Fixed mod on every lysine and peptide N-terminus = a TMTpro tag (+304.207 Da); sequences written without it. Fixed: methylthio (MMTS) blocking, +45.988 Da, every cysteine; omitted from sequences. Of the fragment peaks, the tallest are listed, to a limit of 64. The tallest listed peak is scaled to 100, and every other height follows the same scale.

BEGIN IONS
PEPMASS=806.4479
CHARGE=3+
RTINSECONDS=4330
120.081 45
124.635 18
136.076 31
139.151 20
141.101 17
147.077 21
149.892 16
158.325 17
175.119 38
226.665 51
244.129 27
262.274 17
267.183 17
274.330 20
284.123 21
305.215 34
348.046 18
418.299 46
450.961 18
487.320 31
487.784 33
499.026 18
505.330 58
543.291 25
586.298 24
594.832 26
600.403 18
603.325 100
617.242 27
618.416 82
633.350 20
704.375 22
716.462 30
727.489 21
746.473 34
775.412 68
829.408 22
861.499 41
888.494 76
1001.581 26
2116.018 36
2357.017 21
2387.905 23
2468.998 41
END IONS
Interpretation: LSIQDNNVDLILATPPFSR
Certainty: secure, 99%
PTMs: only the fixed ones
Elemental formula: C102[13C]7H178N26[15N]2O33
Theoretical neutral mass: 2416.3287 Da
Share of listed intensity explained: 53%
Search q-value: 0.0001
Observed mass: 2416.322 Da
Order not fixed by the main ion series: N6-L10, P15-S18
Matched peaks: 603.325 is y(5), 618.416 is b(3), 888.494 is y(8), 775.412 is y(7), 505.330 is b(2), 418.299 is b(1), 120.081 is immonium F, 861.499 is b(5), 175.119 is y(1), 746.473 is b(4), 305.215 is whole tag, 487.320 is b(2)-H2O, 1001.581 is y(9), 586.298 is y(5)-NH3, 704.375 is y(6), 600.403 is b(3)-H2O

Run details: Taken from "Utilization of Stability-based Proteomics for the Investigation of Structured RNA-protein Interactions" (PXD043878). The sample was taken from Homo sapiens. Sample conditions: strain: LNCaP; material: nuclear lysate. Protease used: trypsin. Mass spectrometer Orbitrap Exploris 480, fragmentation HCD.